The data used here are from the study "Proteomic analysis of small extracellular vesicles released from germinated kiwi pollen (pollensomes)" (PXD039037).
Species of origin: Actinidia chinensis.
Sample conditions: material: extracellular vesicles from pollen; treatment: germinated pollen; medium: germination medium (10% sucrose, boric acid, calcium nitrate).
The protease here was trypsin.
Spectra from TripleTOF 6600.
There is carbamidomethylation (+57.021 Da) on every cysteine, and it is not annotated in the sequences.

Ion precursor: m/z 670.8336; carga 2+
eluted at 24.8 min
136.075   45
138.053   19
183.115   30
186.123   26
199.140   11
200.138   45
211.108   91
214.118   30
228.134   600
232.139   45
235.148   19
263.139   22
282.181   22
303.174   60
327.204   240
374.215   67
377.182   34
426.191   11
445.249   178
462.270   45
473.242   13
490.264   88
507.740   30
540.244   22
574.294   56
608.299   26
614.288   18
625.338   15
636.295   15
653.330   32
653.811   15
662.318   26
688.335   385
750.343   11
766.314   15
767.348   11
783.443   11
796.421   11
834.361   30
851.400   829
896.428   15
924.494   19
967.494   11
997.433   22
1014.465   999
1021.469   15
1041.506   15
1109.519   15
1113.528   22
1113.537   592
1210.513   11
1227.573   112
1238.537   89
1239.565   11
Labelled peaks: 232.139 -> y2, 303.174 -> y3, 374.215 -> y4, 445.249 -> y5, 574.294 -> y6, 688.335 -> y7, 851.400 -> y8, 1014.465 -> y9, 507.740 -> y9^2+, 1113.537 -> y10, 1227.573 -> y11, 614.288 -> y11^2+, 228.134 -> b2, 327.204 -> b3, 490.264 -> b4, 653.330 -> b5, 896.428 -> b7, 1109.519 -> b10, 834.361 -> y8-17, 997.433 -> y9-17, 211.108 -> b2-17, 473.242 -> b4-17, 636.295 -> b5-17, 750.343 -> b6-17, 1021.469 -> b9-17, 200.138 -> a2, 462.270 -> a4, 625.338 -> a5, 662.318 -> precursor-17^2+, 186.123 -> int(NV-28), 214.118 -> int(NV), 263.139 -> int(VY), 377.182 -> int(NVY), 540.244 -> int(NVYY), 136.075 -> imm. Y
Plausible peptides:
1. INVYYNEAAAGR, probability 99%
Molecular formula: C59H89N17O19 | Theoretical neutral mass: 1339.6521 Da | Precursor error: +0.4 ppm | Matched intensity: 93% | Bonds covered: 10 of 11 | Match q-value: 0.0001 | Source protein: Tubulin beta chain (CEY00_Acc23558, A0A2R6PZJ6)